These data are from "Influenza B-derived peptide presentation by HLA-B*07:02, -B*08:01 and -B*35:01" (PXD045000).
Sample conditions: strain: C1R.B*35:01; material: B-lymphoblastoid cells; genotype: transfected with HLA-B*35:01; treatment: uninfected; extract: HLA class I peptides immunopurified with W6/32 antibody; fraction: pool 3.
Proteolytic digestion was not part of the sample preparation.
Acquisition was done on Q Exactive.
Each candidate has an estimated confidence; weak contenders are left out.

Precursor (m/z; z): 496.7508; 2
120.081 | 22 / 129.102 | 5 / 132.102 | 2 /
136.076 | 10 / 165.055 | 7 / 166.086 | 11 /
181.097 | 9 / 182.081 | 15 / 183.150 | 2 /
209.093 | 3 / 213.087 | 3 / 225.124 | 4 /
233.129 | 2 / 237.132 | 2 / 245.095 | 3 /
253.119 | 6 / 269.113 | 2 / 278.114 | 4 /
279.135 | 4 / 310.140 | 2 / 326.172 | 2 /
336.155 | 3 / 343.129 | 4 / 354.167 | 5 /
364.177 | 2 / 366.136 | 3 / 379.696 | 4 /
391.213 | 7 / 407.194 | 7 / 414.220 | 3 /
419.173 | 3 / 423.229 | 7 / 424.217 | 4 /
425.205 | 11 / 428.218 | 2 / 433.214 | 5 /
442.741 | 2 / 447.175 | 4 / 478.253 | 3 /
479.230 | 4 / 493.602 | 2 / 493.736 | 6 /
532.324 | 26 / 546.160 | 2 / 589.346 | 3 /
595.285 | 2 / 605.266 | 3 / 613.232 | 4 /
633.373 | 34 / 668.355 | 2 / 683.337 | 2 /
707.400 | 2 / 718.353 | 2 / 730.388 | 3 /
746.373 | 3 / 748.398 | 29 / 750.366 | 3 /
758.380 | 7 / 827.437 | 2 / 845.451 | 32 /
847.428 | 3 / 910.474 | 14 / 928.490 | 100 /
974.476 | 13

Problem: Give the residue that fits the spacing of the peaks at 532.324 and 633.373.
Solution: The distance between the peaks is 101.049, which fits the residue mass of threonine (T), 101.048.

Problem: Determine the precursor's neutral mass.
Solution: Mass (neutral) 991.487 Da, computed as (m/z − 1.00728) × 2.

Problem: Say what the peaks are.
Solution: 166.09 y1 +F, 532.32 y4 +PRL, 633.37 y5 +T, 748.40 y6 +D, 845.45 y7 +P, 423.23 y7(2+), 245.10 b2 +M(+15.99)P, 730.39 y6-H2O, 827.44 y7-H2O, 414.22 y7-H2O(2+), 181.10 b2-CH4SO, 120.08 Imm-F

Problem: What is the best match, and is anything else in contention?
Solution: M(+15.99)PDTPRLF
Probability correct: 0.99